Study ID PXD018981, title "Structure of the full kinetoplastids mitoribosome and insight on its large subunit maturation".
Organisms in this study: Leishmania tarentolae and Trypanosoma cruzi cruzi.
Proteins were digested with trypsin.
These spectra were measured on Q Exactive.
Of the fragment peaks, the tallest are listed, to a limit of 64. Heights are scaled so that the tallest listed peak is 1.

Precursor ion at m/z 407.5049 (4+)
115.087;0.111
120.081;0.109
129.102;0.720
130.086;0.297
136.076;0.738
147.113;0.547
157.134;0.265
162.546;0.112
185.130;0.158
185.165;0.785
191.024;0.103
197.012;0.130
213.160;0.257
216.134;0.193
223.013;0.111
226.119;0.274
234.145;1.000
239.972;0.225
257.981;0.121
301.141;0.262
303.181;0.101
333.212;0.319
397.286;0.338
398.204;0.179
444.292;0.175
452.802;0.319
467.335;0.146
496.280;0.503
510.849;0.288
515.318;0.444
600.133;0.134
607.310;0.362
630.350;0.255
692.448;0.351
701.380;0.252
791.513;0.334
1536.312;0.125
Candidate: LVKKPLPQVQYVSK
Match confidence: probable, 90%
Error: +2.2 ppm; Matched intensity: 60%; Bond coverage: 6 of 13; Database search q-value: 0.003; Measured neutral mass: 1625.990 Da; Order not fixed by the main ion series: L1-V2, K3-Q8, V9-Q10
Ions assigned:
129.102,y1-H2O
130.086,y1-NH3
136.076,immonium Y
147.113,y1
185.165,a2
213.160,b2
216.134,y2-H2O
226.119,internal-PQ
234.145,y2
333.212,y3
444.292,b8-NH3^2
452.802,b8^2
467.335,internal-KKPL
496.280,y4
607.310,y5-NH3